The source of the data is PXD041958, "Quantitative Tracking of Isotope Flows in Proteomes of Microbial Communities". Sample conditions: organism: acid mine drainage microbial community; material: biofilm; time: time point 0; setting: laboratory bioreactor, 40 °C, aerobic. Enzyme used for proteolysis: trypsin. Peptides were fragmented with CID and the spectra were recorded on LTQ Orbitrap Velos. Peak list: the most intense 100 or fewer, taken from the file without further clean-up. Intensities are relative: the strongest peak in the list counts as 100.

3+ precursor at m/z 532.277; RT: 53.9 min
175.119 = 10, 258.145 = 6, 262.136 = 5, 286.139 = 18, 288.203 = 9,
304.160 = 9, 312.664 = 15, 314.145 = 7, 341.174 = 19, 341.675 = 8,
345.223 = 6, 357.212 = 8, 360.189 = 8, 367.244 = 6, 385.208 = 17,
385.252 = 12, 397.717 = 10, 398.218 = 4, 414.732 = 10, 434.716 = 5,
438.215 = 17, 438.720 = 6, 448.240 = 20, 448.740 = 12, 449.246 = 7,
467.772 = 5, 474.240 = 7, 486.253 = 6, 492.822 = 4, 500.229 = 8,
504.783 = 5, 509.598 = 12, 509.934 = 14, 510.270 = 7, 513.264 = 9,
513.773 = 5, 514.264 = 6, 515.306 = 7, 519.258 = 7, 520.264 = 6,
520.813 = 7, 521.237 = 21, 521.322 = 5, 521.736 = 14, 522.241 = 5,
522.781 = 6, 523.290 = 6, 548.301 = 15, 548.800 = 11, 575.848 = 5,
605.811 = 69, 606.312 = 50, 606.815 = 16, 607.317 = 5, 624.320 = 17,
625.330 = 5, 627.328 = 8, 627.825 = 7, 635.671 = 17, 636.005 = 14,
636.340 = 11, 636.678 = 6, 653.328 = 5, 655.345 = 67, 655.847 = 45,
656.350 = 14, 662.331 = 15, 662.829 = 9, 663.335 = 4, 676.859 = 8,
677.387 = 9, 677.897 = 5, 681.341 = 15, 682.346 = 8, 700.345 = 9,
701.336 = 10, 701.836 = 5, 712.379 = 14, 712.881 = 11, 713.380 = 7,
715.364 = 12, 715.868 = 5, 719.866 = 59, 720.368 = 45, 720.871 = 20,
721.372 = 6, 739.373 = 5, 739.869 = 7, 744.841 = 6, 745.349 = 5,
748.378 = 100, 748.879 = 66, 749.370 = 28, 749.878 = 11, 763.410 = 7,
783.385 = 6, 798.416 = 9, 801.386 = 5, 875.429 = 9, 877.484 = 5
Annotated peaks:
mz,ion
175.119,y1+
258.145,a3+
286.139,b3+
312.664,y6++
341.174,y7++
341.675,y7++ iso1
357.212,a4+
385.208,b4+
397.717,y8++
398.218,y8++ iso1
448.240,y9++
448.740,y9++ iso1
449.246,y9++ iso2
500.229,b5+
504.783,y10++
548.301,y11++
548.800,y11++ iso1
605.811,y12++
606.312,y12++ iso1
606.815,y12++ iso2
607.317,y12++ iso3
624.320,y6+
655.345,y13++
655.847,y13++ iso1
656.350,y13++ iso2
681.341,y7+
682.346,y7+ iso1
700.345,b7+
719.866,y14++
720.368,y14++ iso1
720.871,y14++ iso2
721.372,y14++ iso3
739.373,y15-H2O++
739.869,y15-NH3++
748.378,y15++
748.879,y15++ iso1
783.385,b8-H2O+
Leading candidate: VGEVDSITLGPSGHAR - 0.99
Modified residues: none
Formula: C67H111N21O24
Calculated mass: 1593.8111 Da
Explained intensity: 61%
Backbone bonds with an ion: 11 of 15
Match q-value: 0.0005
Order not fixed by the main ion series: P11-A15